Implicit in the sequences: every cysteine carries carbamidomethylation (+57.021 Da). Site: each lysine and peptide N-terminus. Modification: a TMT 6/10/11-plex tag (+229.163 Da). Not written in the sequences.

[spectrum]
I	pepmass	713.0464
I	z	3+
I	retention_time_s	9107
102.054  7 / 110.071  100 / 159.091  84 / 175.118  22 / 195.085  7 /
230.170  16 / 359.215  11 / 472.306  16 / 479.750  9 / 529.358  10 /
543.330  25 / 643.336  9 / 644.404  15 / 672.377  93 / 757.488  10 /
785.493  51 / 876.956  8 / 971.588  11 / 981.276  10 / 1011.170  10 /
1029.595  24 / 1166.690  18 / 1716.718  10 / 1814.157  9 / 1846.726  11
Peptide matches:
#1 ELAELWHNQEELLQR 90%
Chemical formula: C92[13C]4H150N25[15N]O29
Calculated mass: 2136.1167 Da
Intensity explained: 64%
Protein: Enhancer of mRNA-decapping protein 4 (Edc4, Q3UJB9)
Position in protein: 965-979
Organism: Mus musculus
Observed mass: 2136.117 Da
Order not fixed by the main ion series: L5-E11, L12-Q14
Fragment assignments:
  110.071 immonium H
  672.377 b4+
  159.091 immonium W
  543.330 b3+
  175.118 y1+
  472.306 b2+
  230.170 intact tag
  359.215 b1+
  529.358 y4+
  102.054 immonium E

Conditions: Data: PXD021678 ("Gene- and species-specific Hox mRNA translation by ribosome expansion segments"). The sample comes from Mus musculus. The sample: strain: FVB; material: embryo lysate; time: embryonic day 11.5; extract: 4xS1m aptamer RNA pulldown, RNase A eluate. Proteolysis: trypsin. Instrument used: LTQ Orbitrap Elite. Fragmentation used: HCD.